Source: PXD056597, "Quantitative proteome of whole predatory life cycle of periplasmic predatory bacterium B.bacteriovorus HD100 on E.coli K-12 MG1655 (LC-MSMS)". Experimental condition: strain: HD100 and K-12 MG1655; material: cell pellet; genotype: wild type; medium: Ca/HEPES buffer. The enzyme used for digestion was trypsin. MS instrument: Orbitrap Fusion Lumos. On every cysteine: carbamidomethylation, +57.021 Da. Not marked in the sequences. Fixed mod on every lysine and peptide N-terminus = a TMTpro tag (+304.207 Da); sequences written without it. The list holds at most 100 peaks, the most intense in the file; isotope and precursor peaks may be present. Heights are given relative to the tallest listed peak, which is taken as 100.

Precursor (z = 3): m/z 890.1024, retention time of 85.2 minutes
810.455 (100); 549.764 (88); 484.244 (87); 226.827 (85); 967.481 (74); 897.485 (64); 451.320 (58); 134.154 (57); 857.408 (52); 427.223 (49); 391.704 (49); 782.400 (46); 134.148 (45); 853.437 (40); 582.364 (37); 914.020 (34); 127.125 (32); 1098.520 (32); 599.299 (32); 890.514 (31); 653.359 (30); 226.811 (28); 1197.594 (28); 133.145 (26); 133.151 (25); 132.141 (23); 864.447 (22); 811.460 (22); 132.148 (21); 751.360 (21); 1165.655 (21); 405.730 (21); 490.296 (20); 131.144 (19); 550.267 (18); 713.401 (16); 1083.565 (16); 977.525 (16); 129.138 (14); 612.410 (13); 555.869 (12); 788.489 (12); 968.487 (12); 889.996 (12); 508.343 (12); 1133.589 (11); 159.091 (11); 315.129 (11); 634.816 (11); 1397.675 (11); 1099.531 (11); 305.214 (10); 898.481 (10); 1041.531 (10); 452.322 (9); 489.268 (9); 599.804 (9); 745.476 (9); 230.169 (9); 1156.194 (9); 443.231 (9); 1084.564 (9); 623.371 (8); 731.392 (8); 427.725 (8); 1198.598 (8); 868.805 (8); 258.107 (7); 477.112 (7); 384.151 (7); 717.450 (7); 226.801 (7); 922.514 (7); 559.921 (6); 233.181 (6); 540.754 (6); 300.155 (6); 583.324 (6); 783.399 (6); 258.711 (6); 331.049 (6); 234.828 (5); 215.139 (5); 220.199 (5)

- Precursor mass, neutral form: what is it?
  Neutral mass: 2667.285 Da; formula: (m/z − 1.00728) × 3.

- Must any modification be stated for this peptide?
  None.

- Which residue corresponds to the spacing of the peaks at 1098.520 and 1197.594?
  The observed gap, 99.074, agrees with the residue mass of valine (V), 99.068.

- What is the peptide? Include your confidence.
  GGAYEANMVAEGMWSPMMK
Assignment confidence: near certain

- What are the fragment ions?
  810.455 is y4, 967.481 is b7, 897.485 is y5, 451.320 is y1, 134.154 is reporter, 782.400 is b5, 134.148 is reporter, 853.437 is b6, 582.364 is y2, 127.125 is reporter, 1098.520 is b8, 599.299 is y7-NH3^2, 653.359 is b4, 1197.594 is b9, 133.145 is reporter, 133.151 is reporter, 132.141 is reporter, 811.460 is y4 M+1, 132.148 is reporter, 405.730 is y4^2, 490.296 is b3, 131.144 is reporter, 713.401 is y3, 1083.565 is y6, 129.138 is reporter, 968.487 is b7 M+1, 159.091 is imm W, 315.129 is internal EAN, 1397.675 is b11, 1099.531 is b8 M+1, 305.214 is whole tag, 452.322 is y1 M+1, 599.804 is y7-NH3^2 M+1, 1084.564 is y6 M+1, 1198.598 is b9 M+1, 258.107 is internal AEG, 300.155 is internal VAE, 783.399 is b5 M+1

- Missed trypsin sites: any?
  Zero missed sites.

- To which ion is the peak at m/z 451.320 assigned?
  The peak at m/z 451.320 is assigned to y1, which represents the last residue (K), charge 1+.